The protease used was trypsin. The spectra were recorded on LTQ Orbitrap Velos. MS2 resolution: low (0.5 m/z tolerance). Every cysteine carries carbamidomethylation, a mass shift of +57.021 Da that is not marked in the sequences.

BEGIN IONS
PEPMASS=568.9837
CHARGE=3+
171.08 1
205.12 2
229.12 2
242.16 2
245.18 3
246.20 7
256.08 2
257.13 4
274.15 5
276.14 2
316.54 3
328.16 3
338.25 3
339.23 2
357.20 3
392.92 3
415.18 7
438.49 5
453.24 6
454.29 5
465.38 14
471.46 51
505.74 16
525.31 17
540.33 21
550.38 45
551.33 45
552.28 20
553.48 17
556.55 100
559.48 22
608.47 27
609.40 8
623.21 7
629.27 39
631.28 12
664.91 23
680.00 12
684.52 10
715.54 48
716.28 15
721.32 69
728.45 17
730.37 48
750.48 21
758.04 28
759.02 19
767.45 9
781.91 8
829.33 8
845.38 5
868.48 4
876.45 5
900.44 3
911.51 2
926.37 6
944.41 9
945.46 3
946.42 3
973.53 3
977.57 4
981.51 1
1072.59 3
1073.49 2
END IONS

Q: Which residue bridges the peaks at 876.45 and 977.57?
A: The spacing comes out at 101.12. That corresponds to threonine (T), residue mass 101.05.

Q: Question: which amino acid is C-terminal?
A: Arginine [R].

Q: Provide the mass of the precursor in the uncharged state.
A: From (m/z − 1.00728) × 3 we get 1703.929 Da.

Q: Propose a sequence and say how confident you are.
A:
#1 LK(+4)PGYLEATVDWFR(+6) (99%)

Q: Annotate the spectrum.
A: 246.20 [b2], 328.16 [y2], 415.18 [y6++], 629.27 [y4], 721.32 [y12-H2O++], 728.45 [y5], 730.37 [y12++], 829.33 [y6], 876.45 [b8], 900.44 [y7], 977.57 [b9]